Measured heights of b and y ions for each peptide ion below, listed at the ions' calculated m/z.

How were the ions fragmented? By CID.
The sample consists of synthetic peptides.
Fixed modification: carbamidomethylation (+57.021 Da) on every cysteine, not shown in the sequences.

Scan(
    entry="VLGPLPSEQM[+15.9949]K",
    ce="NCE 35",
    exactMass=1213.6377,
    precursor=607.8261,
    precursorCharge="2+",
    mzs=np.array([213.160, 270.181, 294.148, 319.644, 367.234, 368.171, 422.207, 424.713, 473.239, 480.318, 501.750, 551.249, 558.292, 577.371, 638.281, 664.403, 735.334, 793.445, 848.418, 921.504, 945.471, 1002.492, 1068.539, 1115.577]),
    intensities=np.array([32, 23, 8, 1, 13, 68, 14, 26, 172, 125, 999, 17, 146, 11, 22, 5, 668, 18, 25, 12, 76, 259, 14, 2]),
    ann=["b2", "b3", "y2", "y5(2+)", "b4", "y6(2+)", "y3", "y7(2+)", "y8(2+)", "b5", "y9(2+)", "y4", "y10(2+)", "b6", "y5", "b7", "y6", "b8", "y7", "b9", "y8", "y9", "b10", "y10"]
)

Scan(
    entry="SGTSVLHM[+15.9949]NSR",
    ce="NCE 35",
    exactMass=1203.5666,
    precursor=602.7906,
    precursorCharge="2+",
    mzs=np.array([175.119, 246.108, 262.151, 330.648, 333.140, 376.194, 387.190, 415.197, 432.209, 436.724, 472.219, 480.240, 523.229, 530.764, 545.293, 559.275, 660.288, 682.352, 773.372, 829.387, 872.441, 943.430, 959.473, 1030.462, 1060.520, 1117.542]),
    intensities=np.array([7, 36, 37, 41, 28, 115, 85, 38, 82, 71, 10, 232, 347, 189, 88, 51, 999, 233, 880, 65, 139, 31, 64, 33, 5, 1]),
    ann=["y1", "b3", "y2", "y5(2+)", "b4", "y3", "y6(2+)", "b8(2+)", "b5", "y7(2+)", "b9(2+)", "y8(2+)", "y4", "y9(2+)", "b6", "y10(2+)", "y5", "b7", "y6", "b8", "y7", "b9", "y8", "b10", "y9", "y10"]
)

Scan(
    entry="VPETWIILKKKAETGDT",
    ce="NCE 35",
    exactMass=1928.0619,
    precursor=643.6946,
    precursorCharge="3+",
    mzs=np.array([197.128, 235.092, 292.114, 326.171, 361.172, 393.162, 425.219, 427.219, 489.267, 522.204, 545.809, 593.241, 602.351, 604.874, 613.298, 658.893, 668.921, 704.440, 721.336, 726.382, 751.932, 768.961, 802.456, 819.485, 839.466, 847.996, 849.431, 866.978, 905.509, 915.504, 952.550, 977.526, 1080.645, 1090.610, 1203.694, 1208.740, 1316.778]),
    intensities=np.array([16, 5, 1, 15, 2, 16, 23, 11, 13, 7, 31, 22, 24, 494, 13, 30, 16, 18, 37, 19, 100, 43, 306, 25, 32, 35, 64, 741, 145, 999, 11, 17, 7, 10, 6, 1, 1]),
    ann=["b2", "y2", "y3", "b3", "y7(2+)", "y4", "y8(2+)", "b4", "y9(2+)", "y5", "y10(2+)", "y6", "y11(2+)", "b10(2+)", "b5", "y12(2+)", "b11(2+)", "b12(2+)", "y7", "b6", "y13(2+)", "b13(2+)", "y14(2+)", "b14(2+)", "b7", "b15(2+)", "y8", "y15(2+)", "b16(2+)", "y16(2+)", "b8", "y9", "b9", "y10", "y11", "b10", "y12"]
)

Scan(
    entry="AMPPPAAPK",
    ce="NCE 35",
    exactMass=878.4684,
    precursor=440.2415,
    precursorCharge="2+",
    mzs=np.array([147.113, 203.085, 242.150, 244.166, 290.676, 300.138, 339.203, 386.240, 397.190, 404.723, 483.293, 494.243, 565.280, 580.345, 636.317, 677.398, 733.370]),
    intensities=np.array([1, 40, 1, 1, 1, 3, 999, 2, 1, 3, 1, 1, 1, 10, 1, 138, 1]),
    ann=["y1", "b2", "y5(2+)", "y2", "y6(2+)", "b3", "y7(2+)", "y4", "b4", "y8(2+)", "y5", "b5", "b6", "y6", "b7", "y7", "b8"]
)

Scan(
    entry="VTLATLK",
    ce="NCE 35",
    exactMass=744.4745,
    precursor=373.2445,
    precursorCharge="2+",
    mzs=np.array([147.113, 201.123, 260.197, 273.186, 314.207, 323.710, 361.245, 385.245, 432.282, 486.292, 545.366, 599.376, 646.413]),
    intensities=np.array([14, 361, 10, 14, 5, 8, 24, 8, 116, 3, 999, 8, 210]),
    ann=["y1", "b2", "y2", "y5(2+)", "b3", "y6(2+)", "y3", "b4", "y4", "b5", "y5", "b6", "y6"]
)

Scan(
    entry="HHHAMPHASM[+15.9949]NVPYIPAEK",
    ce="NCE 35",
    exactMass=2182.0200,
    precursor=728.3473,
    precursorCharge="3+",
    mzs=np.array([242.114, 275.125, 276.155, 307.634, 347.193, 356.161, 409.226, 412.184, 424.690, 444.245, 460.209, 483.221, 503.725, 557.329, 577.243, 589.300, 614.262, 632.816, 634.264, 668.334, 683.798, 711.314, 720.393, 732.325, 736.864, 785.390, 813.856, 817.445, 848.373, 850.910, 870.398, 886.429, 916.514, 918.925, 919.410, 954.958, 1006.442, 1030.557, 1177.592, 1264.624, 1267.521, 1335.661, 1366.589, 1569.773, 1700.813, 1771.851]),
    intensities=np.array([1, 193, 35, 2, 11, 12, 13, 15, 22, 278, 55, 24, 20, 31, 42, 5, 113, 9, 108, 15, 699, 122, 18, 3, 9, 180, 89, 640, 50, 28, 330, 149, 36, 10, 21, 999, 15, 39, 19, 36, 2, 21, 9, 13, 1, 1]),
    ann=["b4(2+)", "b2", "y2", "b5(2+)", "y3", "b6(2+)", "y7(2+)", "b3", "b7(2+)", "y4", "b8(2+)", "b4", "b9(2+)", "y5", "b10(2+)", "y10(2+)", "b5", "y11(2+)", "b11(2+)", "y12(2+)", "b12(2+)", "b6", "y6", "b13(2+)", "y13(2+)", "y14(2+)", "b14(2+)", "y7", "b7", "y15(2+)", "b15(2+)", "y16(2+)", "y8", "b16(2+)", "b8", "y17(2+)", "b9", "y9", "y10", "y11", "b11", "y12", "b12", "y14", "y15", "y16"]
)